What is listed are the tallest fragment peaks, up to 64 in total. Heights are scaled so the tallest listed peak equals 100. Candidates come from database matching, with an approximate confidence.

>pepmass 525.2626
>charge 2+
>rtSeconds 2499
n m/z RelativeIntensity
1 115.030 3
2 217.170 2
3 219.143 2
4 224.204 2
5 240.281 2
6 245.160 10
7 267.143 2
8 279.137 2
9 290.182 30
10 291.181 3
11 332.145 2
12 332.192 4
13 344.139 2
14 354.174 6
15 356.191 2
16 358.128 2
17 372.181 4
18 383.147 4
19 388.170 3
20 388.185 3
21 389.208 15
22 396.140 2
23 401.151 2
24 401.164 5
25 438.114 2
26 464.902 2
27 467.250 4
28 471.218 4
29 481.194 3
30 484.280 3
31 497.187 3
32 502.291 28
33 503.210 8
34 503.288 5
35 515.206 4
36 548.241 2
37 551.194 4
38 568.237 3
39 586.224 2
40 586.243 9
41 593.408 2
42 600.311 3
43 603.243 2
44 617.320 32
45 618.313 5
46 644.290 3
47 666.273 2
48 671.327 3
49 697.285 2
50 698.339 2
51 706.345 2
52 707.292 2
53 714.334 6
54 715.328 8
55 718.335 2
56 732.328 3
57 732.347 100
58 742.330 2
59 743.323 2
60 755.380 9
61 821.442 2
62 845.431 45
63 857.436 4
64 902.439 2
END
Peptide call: [Carbamidomethyl]-FLDDLGNAK
Chance of being right: 0.75
Fragment annotation: 290.182 [a2] | 332.192 [y3] | 356.191 [LGNA internal] | 372.181 [y4-NH3] | 389.208 [y4] | 401.164 [DDLG internal] | 502.291 [y5] | 548.241 [b4] | 617.320 [y6] | 714.334 [y7-H2O] | 715.328 [y7-NH3] | 718.335 [b6] | 732.347 [y7] | 845.431 [y8]

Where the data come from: Species sampled: Homo sapiens. The study asks which C-terminal tail residues of glucagon-family class B1 GPCRs (GCGR, GIPR, GLP-1R) become phosphorylated after agonist stimulation. In this bottom-up dataset, HEK293-derived cells transiently expressing FLAG-tagged GCGR or GIPR were stimulated for 10 min with 1 µM native peptide agonist or DMSO vehicle. In a further GCGR experiment, cells were treated with a biotinylated agonist or antagonist and the receptor was enriched on streptavidin. Receptors were immunoprecipitated or enriched and digested with trypsin for phosphopeptide quantification. Recorded for this sample: strain: FreeStyle 293-F; material: cells; treatment: vehicle (DMSO); time: 10 min. The enzyme used for digestion was trypsin.